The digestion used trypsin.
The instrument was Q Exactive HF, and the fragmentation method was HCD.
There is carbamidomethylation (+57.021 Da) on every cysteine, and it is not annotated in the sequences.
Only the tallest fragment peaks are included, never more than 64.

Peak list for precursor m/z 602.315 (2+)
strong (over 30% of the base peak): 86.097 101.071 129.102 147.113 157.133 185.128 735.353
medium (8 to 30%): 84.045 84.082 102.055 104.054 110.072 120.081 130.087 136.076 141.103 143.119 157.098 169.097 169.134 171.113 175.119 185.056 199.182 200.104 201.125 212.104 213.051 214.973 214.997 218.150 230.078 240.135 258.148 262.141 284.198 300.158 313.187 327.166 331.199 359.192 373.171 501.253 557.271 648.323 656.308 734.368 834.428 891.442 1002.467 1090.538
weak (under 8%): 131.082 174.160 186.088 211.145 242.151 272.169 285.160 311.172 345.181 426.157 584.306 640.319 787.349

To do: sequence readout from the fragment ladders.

The neutral mass is 1202.615 Da for the 2+ precursor at m/z 602.315.

y series (read from the C-terminus; start 19.018, water plus a proton):
y1 147.113: +128.095 = K
y2 262.141: +115.028 = D
y? 648.323: +386.182 = a gap (residues unknown)
y? 735.353: +87.030 = S
y? 834.428: +99.075 = V
y? 891.442: +57.014 = G
y? 1090.538: +199.096 = possibly A + Q
What remains between the final y ion and the whole peptide (MH+)? 113.08 = L/I

b ions read from the N-terminal end; the starting point is a proton (1.007):
b2 185.128: +184.121 = possibly A + L/I
b3 313.187: +128.059 = Q

Joining the ladders at b 185.128 and y 1090.538: 71.04 = A

From these steps alone: LAQGVS(386.182 Da)DK. I and L are not distinguished.

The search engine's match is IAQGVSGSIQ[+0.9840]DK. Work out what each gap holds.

- GSIQ[+0.9840]: calculated 386.180, observed 386.182
Peptide mass: 1202.614 Da (calculated).

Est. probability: 95%
Fragment assignments: {"y1": 147.113, "y2": 262.141, "y6": 648.323, "y7": 735.353, "y8": 834.428, "y9": 891.442, "y11": 1090.538, "b2": 185.128, "b3": 313.187, "y1-H2O": 129.102, "y1-NH3": 130.087, "y3-H2O": 373.171, "y10-NH3": 1002.467, "y10-H2O^2": 501.253, "a2": 157.133, "int GV": 157.098, "int QG": 186.088, "int AQ": 200.104, "int SI": 201.125, "int GSI-H2O": 240.135, "int GSI": 258.148, "immonium Q-NH3": 84.045, "immonium K-NH3": 84.082, "immonium L/I": 86.097, "immonium Q": 101.071}